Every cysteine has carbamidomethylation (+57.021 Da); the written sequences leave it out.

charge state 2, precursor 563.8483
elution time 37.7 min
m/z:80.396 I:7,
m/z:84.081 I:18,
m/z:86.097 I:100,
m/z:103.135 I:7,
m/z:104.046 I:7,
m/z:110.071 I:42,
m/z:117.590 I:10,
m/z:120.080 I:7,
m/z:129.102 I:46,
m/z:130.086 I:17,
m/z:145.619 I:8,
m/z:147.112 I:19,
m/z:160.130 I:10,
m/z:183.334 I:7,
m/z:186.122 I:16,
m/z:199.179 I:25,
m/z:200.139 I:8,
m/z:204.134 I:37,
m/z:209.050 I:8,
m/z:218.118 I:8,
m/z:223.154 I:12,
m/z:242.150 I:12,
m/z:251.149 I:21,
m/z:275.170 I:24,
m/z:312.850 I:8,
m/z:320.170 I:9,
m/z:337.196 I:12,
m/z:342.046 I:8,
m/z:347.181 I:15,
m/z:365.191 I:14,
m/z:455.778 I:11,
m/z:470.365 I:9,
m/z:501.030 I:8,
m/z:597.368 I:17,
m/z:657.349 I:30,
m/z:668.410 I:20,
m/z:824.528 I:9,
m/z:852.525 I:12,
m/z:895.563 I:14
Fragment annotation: immonium K-NH3 (84.081) | immonium L/I (86.097) | y1-H2O (129.102) | y1-NH3 (130.086) | y1 (147.112) | y2-H2O (186.122) | y2 (204.134) | y3 (275.170) | b5 (597.368) | b6 (668.410) | a8 (824.528) | b8 (852.525)
Possible identities:
1. RVILDAIAAGK, probability 99%
Modifications: none; Precursor mass error: -4.4 ppm; Share of listed intensity explained: 50%; Bond coverage: 5 of 10; Taxon: Nitrospira moscoviensis; Observed mass: 1125.682 Da; Residues the ladder does not order: R1-D5, I7-A8

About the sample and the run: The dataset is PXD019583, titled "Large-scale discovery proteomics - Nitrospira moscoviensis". organism=Nitrospira moscoviensis. Experimental condition: run type: fraction series; strain: M-1; genome: NZ_CP011801.1; material: cells; medium: NOB mineral salts medium with nitrite; setting: membrane bioreactor, steady state; extract: soluble protein fraction, high pH reversed-phase fractionated; fraction: high pH fraction 6. Protease: trypsin. The mass spectrometer was Q Exactive.